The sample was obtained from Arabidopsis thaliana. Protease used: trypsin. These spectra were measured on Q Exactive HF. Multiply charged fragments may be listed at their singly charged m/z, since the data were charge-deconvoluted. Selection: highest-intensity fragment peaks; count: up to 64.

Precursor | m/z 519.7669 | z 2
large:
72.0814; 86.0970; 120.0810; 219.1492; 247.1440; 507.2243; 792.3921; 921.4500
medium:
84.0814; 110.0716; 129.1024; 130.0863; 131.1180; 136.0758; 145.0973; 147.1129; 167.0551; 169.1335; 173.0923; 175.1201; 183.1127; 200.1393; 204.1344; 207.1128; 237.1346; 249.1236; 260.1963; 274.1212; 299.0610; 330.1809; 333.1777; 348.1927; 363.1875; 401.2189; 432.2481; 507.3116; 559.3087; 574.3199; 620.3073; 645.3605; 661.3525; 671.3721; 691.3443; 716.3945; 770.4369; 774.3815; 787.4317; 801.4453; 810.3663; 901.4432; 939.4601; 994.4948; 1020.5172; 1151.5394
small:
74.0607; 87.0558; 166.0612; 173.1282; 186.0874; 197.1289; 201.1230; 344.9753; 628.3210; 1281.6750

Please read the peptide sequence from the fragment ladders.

Charge 2+ and m/z 519.7669 put the neutral mass of the precursor at 1037.519 Da.

From the C-terminus, the y series, with water plus one proton (19.018) as its origin:
y1 147.1129: +128.0951 = K
y2 204.1344: +57.0215 = G
y3 333.1777: +129.0433 = E
y? 507.2243: +174.0466 = a gap consistent with S + S
y? 620.3073: +113.0830 = L/I
y? 691.3443: +71.0370 = A
y? 792.3921: +101.0478 = T
y? 939.4601: +147.0680 = F
Intact peptide (MH+) less the final y ion: 99.07 = V

b ladder as read from the N-terminus, with a proton (1.007) as the base:
b2 247.1440: +246.1367 = a gap that could be F + V
b3 348.1927: +101.0487 = T

These steps get as far as VFTAL(174.0466 Da)EGK, leaving the gaps open. Leu and Ile weigh the same, so both are written L.

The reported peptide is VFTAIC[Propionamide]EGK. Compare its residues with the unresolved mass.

174.0466: C[Propionamide], 174.046 by calculation
Whole peptide: calculated 1037.522 Da, measured 1037.519.

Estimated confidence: probable, 90%
Fragment annotation: 147.1129 is y1 | 204.1344 is y2 | 333.1777 is y3 | 507.2243 is y4 | 620.3073 is y5 | 691.3443 is y6 | 792.3921 is y7 | 939.4601 is y8 | 247.1440 is b2 | 348.1927 is b3 | 129.1024 is y1-H2O | 130.0863 is y1-NH3 | 774.3815 is y7-H2O | 921.4500 is y8-H2O | 330.1809 is b3-H2O | 401.2189 is b4-H2O | 219.1492 is a2 | 145.0973 is int TA-CO | 173.0923 is int TA | 249.1236 is int FT | 72.0814 is imm V | 74.0607 is imm T | 84.0814 is imm K-NH3 | 86.0970 is imm L/I | 120.0810 is imm F